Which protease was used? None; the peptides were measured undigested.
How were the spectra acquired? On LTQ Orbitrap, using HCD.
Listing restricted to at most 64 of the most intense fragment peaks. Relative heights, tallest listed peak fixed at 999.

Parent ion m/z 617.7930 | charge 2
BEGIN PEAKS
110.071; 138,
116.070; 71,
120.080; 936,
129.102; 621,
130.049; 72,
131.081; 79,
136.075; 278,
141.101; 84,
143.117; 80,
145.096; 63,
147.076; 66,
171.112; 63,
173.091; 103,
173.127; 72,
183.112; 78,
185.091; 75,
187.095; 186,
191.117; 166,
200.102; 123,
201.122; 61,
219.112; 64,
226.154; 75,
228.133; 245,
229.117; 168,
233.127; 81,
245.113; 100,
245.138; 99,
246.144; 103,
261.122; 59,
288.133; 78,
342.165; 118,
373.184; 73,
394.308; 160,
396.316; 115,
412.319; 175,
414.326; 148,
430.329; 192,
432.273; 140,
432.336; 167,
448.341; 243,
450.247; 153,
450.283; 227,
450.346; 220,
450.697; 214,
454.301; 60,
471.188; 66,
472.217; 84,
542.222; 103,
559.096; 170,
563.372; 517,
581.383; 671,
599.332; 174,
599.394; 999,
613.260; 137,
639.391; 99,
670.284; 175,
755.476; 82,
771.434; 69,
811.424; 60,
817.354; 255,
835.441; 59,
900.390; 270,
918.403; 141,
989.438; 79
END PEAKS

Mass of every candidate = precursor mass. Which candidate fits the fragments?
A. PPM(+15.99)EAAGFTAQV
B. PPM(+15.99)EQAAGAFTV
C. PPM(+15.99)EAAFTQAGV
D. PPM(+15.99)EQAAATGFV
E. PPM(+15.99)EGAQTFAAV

Answer: A
Count the b and y ions that match: 8 for A, 2 for B, 5 for C, 2 for D and 1 for E.

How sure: 99%
Peak identities: 120.080: immonium F; 200.102: int(AAG); 228.133: y2-H2O; 229.117: y2-NH3; 246.144: y2; 471.188: b4; 542.222: b5; 613.260: b6; 670.284: b7; 817.354: b8; 900.390: b9-H2O; 918.403: b9; 989.438: b10